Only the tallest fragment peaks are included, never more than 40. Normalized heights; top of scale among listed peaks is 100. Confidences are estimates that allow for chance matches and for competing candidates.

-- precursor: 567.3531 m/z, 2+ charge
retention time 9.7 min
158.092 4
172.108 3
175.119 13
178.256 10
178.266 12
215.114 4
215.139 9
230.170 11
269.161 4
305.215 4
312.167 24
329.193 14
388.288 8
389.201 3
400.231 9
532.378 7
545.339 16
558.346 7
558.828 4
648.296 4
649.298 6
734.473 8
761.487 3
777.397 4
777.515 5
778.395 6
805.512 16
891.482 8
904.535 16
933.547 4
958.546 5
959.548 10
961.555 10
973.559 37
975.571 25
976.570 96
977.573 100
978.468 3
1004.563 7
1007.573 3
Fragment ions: y1 at 175.119, y3 at 329.193, y4 at 400.231, b2 at 532.378, b4 at 734.473, b5 at 805.512, y1-17 at 158.092, y2-17 at 215.114, y3-17 at 312.167, a5 at 777.515, parent-18^2 at 558.346, whole tag at 305.215
Possible sequences: {"K(tmtpro)VTTAPGR": "30%", "(tmtpro)-KVTTAPGR": "30%", "anything else": "40%"}
Precursor neutral mass: 1132.692 Da

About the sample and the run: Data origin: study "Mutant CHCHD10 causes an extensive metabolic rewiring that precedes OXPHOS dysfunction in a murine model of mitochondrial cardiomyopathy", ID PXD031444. Sampled organism(s): Mus musculus. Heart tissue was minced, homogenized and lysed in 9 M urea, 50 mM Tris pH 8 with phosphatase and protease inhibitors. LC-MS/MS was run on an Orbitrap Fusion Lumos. Recorded for this sample: material: heart. The digesting enzyme was trypsin. Measured on Orbitrap Fusion Lumos (HCD).